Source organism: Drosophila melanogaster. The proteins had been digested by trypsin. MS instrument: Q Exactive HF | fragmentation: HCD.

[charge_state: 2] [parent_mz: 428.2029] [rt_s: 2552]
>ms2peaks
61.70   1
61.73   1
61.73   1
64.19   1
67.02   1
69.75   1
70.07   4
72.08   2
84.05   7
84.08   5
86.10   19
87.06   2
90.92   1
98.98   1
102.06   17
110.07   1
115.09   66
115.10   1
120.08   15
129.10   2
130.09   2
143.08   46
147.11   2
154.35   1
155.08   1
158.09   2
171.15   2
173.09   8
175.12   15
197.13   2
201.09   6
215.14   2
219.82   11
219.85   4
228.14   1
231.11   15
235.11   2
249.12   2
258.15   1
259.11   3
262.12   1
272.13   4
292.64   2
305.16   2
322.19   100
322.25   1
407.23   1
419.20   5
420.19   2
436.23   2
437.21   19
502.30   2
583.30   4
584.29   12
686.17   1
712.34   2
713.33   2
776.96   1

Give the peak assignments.
y1 +R at 175.12, y2 +F at 322.19, y3 +N[Deamidated] at 437.21, y4 +F at 584.29, y4 2+ at 292.64, y5 +E at 713.33, b2 +AA at 143.08, b3 +E at 272.13, y1-NH3 at 158.09, y2-NH3 at 305.16, y3-NH3 at 420.19, a2 at 115.09, p-H2O 2+ at 419.20, int AE-CO at 173.09, int AE at 201.09, imm. E-H2O at 84.05, imm. E at 102.06, imm. F at 120.08

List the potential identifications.
AAEFN[Deamidated]FR, 99%

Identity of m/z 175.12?
At m/z 175.12: y1, corresponding to the last residue (R), charge 1+.

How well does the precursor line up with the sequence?
The m/z calculates to 428.2034, so the error is -1.2 ppm.

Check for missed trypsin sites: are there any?
None present.

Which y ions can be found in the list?
y1, y2, y3, y4 and y5.